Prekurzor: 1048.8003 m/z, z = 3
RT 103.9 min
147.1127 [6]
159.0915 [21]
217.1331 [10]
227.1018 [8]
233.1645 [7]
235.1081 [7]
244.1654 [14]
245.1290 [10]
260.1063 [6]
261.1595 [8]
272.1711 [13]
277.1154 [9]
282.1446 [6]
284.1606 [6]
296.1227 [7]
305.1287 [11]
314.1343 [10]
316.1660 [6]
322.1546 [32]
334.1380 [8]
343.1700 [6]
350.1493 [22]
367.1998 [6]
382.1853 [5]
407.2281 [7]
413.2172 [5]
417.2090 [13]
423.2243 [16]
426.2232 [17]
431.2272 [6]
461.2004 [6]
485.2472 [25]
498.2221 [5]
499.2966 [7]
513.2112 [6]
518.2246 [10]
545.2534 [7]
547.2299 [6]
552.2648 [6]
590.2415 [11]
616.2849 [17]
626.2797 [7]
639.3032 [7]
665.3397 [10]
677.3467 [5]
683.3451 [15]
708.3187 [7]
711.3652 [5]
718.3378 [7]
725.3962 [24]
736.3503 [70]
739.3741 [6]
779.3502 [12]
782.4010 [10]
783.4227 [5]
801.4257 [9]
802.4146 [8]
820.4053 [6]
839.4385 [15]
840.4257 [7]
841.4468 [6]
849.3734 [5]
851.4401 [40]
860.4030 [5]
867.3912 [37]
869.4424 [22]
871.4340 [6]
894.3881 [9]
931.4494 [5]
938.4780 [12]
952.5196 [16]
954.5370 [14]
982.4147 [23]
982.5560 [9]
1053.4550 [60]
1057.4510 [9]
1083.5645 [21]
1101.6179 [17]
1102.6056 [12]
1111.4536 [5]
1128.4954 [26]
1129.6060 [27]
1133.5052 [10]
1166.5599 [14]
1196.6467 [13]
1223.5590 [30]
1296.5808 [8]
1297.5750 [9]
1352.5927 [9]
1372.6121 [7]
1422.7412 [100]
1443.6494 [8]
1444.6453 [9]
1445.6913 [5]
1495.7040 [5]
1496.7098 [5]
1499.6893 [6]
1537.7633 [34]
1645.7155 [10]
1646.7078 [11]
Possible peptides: {"WYYPFHYAPFASDFEGIADMPSEFEK": "99%"}
Mods: none
Molecular formula: C152H194N30O42S
Theoretical neutral mass: 3143.3688 Da
Explained intensity: 41%
Cleavages seen: 18 of 25
Neutral mass: 3143.379 Da
Order taken from the database: W1-Y2, P4-H6, P9-F10, S12-D13, G16-I17, F24-E25
Assignments: y1+ 147.1127, y3+ 423.2243, y4+ 552.2648, y5+ 639.3032, y6+ 736.3503, y7+ 867.3912, y8+ 982.4147, y9+ 1053.4550, y11+ 1223.5590, y12+ 1352.5927, y13+ 1499.6893, b2+ 350.1493, b3+ 513.2112, b6+ 894.3881, b7+ 1057.4510, b8+ 1128.4954, b10+ 1372.6121, b11+ 1443.6494, b13+ 1645.7155, y6-H2O+ 718.3378, y7-H2O+ 849.3734, y9-H2O++ 518.2246, a2+ 322.1546, int. PSE-H2O 296.1227, int. PSE 314.1343, int. APF 316.1660, int. FEG 334.1380, int. PFH 382.1853, int. PSEF 461.2004, int. YPFH 545.2534, int. PSEFE 590.2415, int. PFHYA 616.2849, immonium W 159.0915, b11+ M+1 1444.6453, b13+ M+1 1646.7078

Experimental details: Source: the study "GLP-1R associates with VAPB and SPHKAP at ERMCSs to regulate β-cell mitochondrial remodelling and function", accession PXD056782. Species sampled: Rattus norvegicus. Conditions of this sample: material: beta cell line (insulinoma cells); extract: anti-FLAG co-immunoprecipitate, on-bead tryptic digest. Peptides were generated by digestion with trypsin. Mass spectrometer: Q Exactive. Fragmentation method: HCD.